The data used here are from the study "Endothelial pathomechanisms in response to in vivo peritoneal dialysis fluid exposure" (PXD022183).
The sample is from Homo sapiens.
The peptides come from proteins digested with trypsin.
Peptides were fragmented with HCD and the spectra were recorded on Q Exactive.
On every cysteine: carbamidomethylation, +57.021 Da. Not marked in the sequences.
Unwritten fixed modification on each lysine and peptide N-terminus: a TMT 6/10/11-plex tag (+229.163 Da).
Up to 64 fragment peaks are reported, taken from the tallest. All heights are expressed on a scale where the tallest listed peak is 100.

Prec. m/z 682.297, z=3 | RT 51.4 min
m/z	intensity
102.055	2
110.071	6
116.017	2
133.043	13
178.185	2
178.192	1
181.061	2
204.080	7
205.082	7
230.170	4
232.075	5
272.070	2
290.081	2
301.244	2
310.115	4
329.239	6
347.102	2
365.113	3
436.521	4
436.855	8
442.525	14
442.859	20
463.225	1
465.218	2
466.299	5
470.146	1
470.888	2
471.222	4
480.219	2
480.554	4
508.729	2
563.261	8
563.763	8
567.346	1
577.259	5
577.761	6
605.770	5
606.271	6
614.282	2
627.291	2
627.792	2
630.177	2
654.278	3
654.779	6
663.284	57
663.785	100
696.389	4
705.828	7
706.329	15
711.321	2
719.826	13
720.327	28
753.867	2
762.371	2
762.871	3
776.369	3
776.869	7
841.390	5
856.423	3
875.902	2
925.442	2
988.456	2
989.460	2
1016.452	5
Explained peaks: y(2) +AD 205.082; y(3) +C 365.113; y(6) +LLE 720.327; b(1) +V 329.239; b(2) +H 466.299; b(3) +T 567.346; b(4) +E 696.389; b(5) +C 856.423; b(6) +C 1016.452; b(6)²⁺ 508.729; b(7)²⁺ +H 577.259; b(8)²⁺ +G 605.770; b(9)²⁺ +D 663.284; b(10)²⁺ +L 719.826; b(11)²⁺ +L 776.369; y(3)-H2O 347.102; b(9)-H2O²⁺ 654.278; a(1) 301.244; a(6) 988.456; internal HGD 310.115; internal CHGD 470.146; immonium E 102.055; immonium H 110.071; immonium C(cam) 133.043; whole tag 230.170; b(7)²⁺ M+1 577.761; b(8)²⁺ M+1 606.271; a(6) M+1 989.460
Proposed peptide: VHTECCHGDLLECAD
Confidence: almost certain, 99%
Other possibilities: n/a
Intensity explained: 43% | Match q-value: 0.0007 | Protein match: Albumin (ALB, P02768) | Neutral mass: 2043.869 Da | Peptide ends: one end was not made by the enzyme | Stretches of unproven order: A14-D15